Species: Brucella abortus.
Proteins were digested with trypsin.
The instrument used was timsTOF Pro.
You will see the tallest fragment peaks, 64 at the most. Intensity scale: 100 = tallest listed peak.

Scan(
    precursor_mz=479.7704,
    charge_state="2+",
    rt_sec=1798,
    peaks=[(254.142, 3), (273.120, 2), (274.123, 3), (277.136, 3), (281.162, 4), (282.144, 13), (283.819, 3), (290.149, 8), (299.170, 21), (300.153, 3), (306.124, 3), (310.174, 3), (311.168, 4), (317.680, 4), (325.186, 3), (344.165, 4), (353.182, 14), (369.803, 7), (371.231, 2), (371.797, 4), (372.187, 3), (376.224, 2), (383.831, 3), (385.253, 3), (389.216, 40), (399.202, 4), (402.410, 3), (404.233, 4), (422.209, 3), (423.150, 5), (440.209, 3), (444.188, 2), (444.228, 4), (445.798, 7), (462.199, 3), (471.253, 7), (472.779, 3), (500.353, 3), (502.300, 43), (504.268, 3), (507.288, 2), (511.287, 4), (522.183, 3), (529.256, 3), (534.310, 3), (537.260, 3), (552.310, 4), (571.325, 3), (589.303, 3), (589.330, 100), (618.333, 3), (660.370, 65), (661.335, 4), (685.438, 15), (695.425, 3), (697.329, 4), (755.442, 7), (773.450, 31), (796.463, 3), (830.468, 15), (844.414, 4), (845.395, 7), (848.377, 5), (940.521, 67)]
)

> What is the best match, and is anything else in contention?
QGLASLVDR - 99%

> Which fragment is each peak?
273.12 = y2-NH3, 281.16 = b3-H2O, 282.14 = b3-NH3, 290.15 = y2, 299.17 = b3, 353.18 = b4-NH3, 371.23 = internal ASLV, 372.19 = y3-NH3, 389.22 = y3, 440.21 = b5-NH3, 471.25 = precursor-NH3(2+), 502.30 = y4, 552.31 = b6-H2O, 571.33 = y5-H2O, 589.33 = y5, 660.37 = y6, 755.44 = y7-H2O, 773.45 = y7, 830.47 = y8

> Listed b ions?
b3.

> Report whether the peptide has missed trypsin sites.
None were missed.

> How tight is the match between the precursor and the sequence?
Computed m/z 479.7694, giving +2.0 ppm error.

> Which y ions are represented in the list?
y2, y3, y4, y5, y6, y7 and y8.